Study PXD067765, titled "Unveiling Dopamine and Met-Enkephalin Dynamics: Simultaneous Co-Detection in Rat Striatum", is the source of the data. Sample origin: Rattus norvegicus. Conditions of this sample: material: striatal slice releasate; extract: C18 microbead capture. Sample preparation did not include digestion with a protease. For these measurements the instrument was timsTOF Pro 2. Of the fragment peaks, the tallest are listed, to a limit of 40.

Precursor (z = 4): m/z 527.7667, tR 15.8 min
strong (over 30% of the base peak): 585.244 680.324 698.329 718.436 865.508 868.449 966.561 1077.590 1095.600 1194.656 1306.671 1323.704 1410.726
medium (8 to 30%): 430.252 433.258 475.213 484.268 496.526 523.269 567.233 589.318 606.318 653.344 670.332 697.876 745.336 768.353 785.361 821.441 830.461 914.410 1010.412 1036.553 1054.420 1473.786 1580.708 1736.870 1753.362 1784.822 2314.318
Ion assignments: y6 718.44; y7 +F 865.51; y7²⁺ 433.26; y8 +T 966.56; y9 +E 1095.60; y10 +V 1194.66; y11 +E 1323.70; y12 +S 1410.73; y15²⁺ +PDL 868.45; b5 585.24; b6 +L 698.33; b7 +S 785.36; b8 +E 914.41; y9-H2O 1077.59; y10-NH3²⁺ 589.32; y11-NH3 1306.67; y11-H2O²⁺ 653.34; b5-H2O 567.23; b6-H2O 680.32; b7-NH3 768.35; a6 670.33; prec-H2O⁴⁺ 523.27
Top hit: [Acetyl]-SDKPDLSEVETFDKSKLK
Confidence: very high
Modified residues: acetylation on the N-terminus; Chemical formula: C92H150N22O34; Monoisotopic mass: 2107.0685 Da; Cleavages seen: 9 of 17; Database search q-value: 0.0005; Protein: Thymosin beta (Tmsb15b2, P97563); Position in protein: 2-19; Neutral mass: 2107.038 Da; Order not fixed by the main ion series: S1-K3, P4-D5, D13-K18